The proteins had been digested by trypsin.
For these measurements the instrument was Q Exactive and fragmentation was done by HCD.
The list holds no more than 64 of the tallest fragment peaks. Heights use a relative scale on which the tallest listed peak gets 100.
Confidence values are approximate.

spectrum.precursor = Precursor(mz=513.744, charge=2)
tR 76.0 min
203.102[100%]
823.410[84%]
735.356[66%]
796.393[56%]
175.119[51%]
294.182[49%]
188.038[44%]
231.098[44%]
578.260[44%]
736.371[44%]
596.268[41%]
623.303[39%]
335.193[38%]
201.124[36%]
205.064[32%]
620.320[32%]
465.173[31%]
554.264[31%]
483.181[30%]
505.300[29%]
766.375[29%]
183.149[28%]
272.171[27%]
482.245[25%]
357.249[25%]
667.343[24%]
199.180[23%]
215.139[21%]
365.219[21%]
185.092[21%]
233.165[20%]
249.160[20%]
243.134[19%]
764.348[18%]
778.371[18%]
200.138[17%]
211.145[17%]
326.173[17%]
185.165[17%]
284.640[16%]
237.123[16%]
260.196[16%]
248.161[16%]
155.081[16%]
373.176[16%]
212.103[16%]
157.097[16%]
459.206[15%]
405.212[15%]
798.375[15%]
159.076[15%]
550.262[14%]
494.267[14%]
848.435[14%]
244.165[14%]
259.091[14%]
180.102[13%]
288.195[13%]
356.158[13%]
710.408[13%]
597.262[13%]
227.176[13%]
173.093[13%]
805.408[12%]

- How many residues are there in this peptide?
  It contains 8 residues.

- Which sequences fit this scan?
  TEELMEFK
Confidence: secure

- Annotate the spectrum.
  a2 at 203.102 | y6 at 796.393 | y2 at 294.182 | b2 at 231.098 | y4 at 554.264 | y5 at 667.343 | y6-H2O at 778.371 | y3-H2O at 405.212

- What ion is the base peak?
  Peak m/z 203.102 -> a2: the first 2 residues (TE), charge 1+, minus CO.

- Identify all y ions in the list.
  y2, y4, y5 and y6.

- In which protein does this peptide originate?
  Long-chain-fatty-acid CoA ligase (fadD, O67119), residues 741 to 748.

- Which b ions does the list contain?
  b2.